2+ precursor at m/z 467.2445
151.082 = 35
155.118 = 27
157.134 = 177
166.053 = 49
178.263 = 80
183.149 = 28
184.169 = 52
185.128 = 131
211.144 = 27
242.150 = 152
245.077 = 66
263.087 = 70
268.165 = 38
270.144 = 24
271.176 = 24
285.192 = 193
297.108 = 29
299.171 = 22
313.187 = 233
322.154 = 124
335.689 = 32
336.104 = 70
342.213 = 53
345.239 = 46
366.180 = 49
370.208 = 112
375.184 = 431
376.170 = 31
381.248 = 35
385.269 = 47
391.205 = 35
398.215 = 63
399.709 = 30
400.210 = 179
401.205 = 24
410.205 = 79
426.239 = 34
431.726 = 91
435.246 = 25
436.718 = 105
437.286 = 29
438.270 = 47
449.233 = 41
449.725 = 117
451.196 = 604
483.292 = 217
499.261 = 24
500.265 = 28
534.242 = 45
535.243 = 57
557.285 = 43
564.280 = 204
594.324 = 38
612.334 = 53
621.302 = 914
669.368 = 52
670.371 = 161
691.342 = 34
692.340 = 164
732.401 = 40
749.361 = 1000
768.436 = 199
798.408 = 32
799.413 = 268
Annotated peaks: 166.053 y1 +M[+15.9949], 322.154 y2 +R, 451.196 y3 +E, 564.280 y4 +I, 621.302 y5 +G, 692.340 y6 +A, 749.361 y7 +G, 375.184 y7++, 431.726 y8++ +L, 185.128 b2 +AL, 242.150 b3 +G, 313.187 b4 +A, 370.208 b5 +G, 483.292 b6 +I, 612.334 b7 +E, 768.436 b8 +R, 366.180 y7-H2O++, 594.324 b7-H2O, 157.134 a2, 285.192 a4, 342.213 a5, 435.246 p-CH4SO++, 299.171 int LGAG
Matches:
* ALGAGIERM[+15.9949] (0.99)
Mods: oxidation on M9
Formula: C38H68N12O13S
Theoretical neutral mass: 932.4750 Da
Cleavages seen: 8 of 8
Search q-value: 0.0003
Taxon: Homo sapiens
Measured neutral mass: 932.474 Da

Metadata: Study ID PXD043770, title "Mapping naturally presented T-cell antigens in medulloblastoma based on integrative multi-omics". The sample was sourced from Homo sapiens. Experimental condition: material: brain tumor tissue; clinical group: medulloblastoma; extract: HLA class I immunoprecipitation (W6/32). There was no protease digestion in this experiment. Acquired on Orbitrap Fusion Lumos with CID.